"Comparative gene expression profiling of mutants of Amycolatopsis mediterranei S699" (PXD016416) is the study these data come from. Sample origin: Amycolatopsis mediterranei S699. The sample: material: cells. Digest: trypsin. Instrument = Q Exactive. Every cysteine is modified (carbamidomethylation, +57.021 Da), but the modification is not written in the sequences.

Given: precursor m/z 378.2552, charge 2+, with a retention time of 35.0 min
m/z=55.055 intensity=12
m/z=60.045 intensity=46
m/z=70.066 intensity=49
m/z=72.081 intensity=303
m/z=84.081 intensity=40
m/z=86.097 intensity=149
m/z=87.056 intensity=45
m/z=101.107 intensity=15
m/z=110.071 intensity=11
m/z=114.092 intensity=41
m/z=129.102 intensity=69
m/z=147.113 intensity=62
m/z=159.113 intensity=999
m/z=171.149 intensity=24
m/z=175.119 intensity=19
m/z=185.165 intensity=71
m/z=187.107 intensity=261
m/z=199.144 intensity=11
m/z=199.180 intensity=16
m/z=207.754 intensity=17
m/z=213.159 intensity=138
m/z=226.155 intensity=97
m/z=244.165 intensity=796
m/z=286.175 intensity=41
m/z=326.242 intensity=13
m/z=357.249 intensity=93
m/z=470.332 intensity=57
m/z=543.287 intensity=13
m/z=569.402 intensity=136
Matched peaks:
- y1, 147.113
- y2, 244.165
- y3, 357.249
- y4, 470.332
- y5, 569.402
- b2, 187.107
- b3, 286.175
- y1-18, 129.102
- y2-18, 226.155
- a1, 60.045
- a2, 159.113
- int. VV-28, 171.149
- int. VL-28, 185.165
- int. VV, 199.144
- int. VL, 213.159
- int. VLI, 326.242
- imm(P), 70.066
- imm(V), 72.081
- imm(K-17), 84.081
- imm(L/I), 86.097
- imm(K), 101.107
Top candidate: SVVLIPK [confident]
Modified residues: none; Precursor error: +0.8 ppm; Matched intensity: 95%; Source protein: Threonine synthase (RAM_34305, A0A9R0P324); Position in protein: 164-170; Protein's organism: Amycolatopsis mediterranei; Observed mass: 754.496 Da